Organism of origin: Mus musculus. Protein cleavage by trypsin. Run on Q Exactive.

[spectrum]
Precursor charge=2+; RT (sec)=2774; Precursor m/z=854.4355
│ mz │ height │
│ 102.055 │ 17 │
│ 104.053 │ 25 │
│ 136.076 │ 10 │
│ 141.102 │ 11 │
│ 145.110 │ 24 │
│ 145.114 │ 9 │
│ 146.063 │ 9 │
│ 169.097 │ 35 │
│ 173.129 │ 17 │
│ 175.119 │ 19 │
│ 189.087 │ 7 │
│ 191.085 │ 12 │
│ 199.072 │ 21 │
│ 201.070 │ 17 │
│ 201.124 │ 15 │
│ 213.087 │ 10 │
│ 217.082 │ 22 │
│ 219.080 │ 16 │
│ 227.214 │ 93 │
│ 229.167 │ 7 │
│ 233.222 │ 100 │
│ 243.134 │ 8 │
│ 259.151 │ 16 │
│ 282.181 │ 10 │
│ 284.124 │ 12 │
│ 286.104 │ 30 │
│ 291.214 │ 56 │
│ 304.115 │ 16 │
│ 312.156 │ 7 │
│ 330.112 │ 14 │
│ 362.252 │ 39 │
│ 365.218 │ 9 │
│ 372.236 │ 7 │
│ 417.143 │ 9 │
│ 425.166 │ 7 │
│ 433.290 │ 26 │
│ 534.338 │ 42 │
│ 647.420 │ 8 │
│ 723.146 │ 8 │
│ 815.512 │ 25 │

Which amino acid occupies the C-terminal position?
The residue is lysine (K).

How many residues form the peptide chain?
Peptide length = 15 residues.

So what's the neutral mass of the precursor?
A neutral mass of 1706.856 Da follows from (m/z − 1.00728) × 2.

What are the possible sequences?
MSESLETDPAITAAK[iTRAQ4plex]
Reliability: firm

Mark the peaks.
y1: 291.214
y2: 362.252
y3: 433.290
y4: 534.338
y5: 647.420
y7: 815.512
b2: 219.080
b2-H2O: 201.070
b3-H2O: 330.112
b4-H2O: 417.143
a2: 191.085
int(PAI): 282.181
int(DPA): 284.124
int(SES-H2O): 286.104
int(SES): 304.115
E immonium: 102.055
M immonium: 104.053
intact tag: 145.110

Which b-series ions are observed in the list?
b2.